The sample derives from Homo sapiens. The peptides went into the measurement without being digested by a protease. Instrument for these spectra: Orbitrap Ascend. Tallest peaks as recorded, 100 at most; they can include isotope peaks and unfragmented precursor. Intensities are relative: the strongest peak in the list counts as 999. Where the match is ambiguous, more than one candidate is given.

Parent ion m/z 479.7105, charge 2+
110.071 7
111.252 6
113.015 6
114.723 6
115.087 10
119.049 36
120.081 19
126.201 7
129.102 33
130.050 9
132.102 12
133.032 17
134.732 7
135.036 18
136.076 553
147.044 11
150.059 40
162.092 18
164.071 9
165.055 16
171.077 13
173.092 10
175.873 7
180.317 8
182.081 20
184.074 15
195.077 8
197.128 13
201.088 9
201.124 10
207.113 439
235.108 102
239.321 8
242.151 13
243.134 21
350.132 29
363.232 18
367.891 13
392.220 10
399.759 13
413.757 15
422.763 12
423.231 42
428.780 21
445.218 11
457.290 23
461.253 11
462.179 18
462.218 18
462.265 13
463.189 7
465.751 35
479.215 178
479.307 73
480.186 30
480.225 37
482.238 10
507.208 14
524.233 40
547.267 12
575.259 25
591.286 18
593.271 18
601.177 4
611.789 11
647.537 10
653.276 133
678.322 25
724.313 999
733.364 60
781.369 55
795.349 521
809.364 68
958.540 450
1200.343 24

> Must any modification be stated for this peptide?
No modifications to list.

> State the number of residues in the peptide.
The peptide has 8 residues.

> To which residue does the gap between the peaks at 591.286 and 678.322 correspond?
Here the gap is 87.036, a match for serine (S) with its residue mass of 87.032.

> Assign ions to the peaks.
150.059  y1+
524.233  y4+
653.276  y5+
724.313  y6+
795.349  y7+
235.108  b2+
591.286  b5+
678.322  b6+
809.364  b7+
507.208  y4-NH3+
207.113  a2+
781.369  a7+
173.092  int(AE-CO)
201.088  int(AE)
136.076  immonium Y

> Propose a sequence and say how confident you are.
1. YAAERSMM (99%)

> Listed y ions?
y1, y4, y5, y6 and y7.

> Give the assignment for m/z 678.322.
m/z 678.322 is assigned as b6+, that is, the first 6 residues (YAAERS), charge 1+.

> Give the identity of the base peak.
m/z 724.313 corresponds to y6+, i.e. the last 6 residues (AERSMM), charge 1+.